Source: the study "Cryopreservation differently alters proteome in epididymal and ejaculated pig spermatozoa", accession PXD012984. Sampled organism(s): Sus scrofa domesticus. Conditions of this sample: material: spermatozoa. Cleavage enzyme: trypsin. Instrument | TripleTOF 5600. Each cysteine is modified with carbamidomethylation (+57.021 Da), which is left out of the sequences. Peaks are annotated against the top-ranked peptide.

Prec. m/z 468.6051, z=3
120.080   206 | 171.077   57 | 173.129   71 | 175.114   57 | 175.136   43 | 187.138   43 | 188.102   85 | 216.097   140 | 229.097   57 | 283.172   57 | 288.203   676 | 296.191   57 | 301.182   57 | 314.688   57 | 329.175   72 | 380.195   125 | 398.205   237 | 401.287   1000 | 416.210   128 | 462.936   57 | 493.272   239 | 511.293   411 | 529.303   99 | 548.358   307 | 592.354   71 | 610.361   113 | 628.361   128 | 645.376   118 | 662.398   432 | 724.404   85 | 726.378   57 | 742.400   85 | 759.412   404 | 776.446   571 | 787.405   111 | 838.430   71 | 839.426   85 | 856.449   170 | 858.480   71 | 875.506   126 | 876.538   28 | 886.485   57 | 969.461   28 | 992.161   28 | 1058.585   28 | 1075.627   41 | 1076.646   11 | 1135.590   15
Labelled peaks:
- 288.203: y2
- 401.287: y3
- 548.358: y4
- 662.398: y5
- 776.446: y6
- 875.506: y7
- 1075.627: y9
- 645.376: y11++
- 216.097: b2
- 416.210: b4
- 529.303: b5
- 628.361: b6
- 742.400: b7
- 856.449: b8
- 759.412: y6-NH3
- 858.480: y7-NH3
- 1058.585: y9-NH3
- 398.205: b4-H2O
- 511.293: b5-H2O
- 610.361: b6-H2O
- 724.404: b7-H2O
- 838.430: b8-H2O
- 839.426: b8-NH3
- 188.102: a2
- 301.182: a3
- 462.936: parent-NH3+++
- 120.080: F immonium
Peptide: NTLSLVNNFIIR (confidence 0.99)
Formula: C63H106N18O18 | Calculated monoisotopic mass: 1402.7932 Da | Intensity explained: 82% | Bonds covered: 10 of 11 | Stretches of unproven order: I11-R12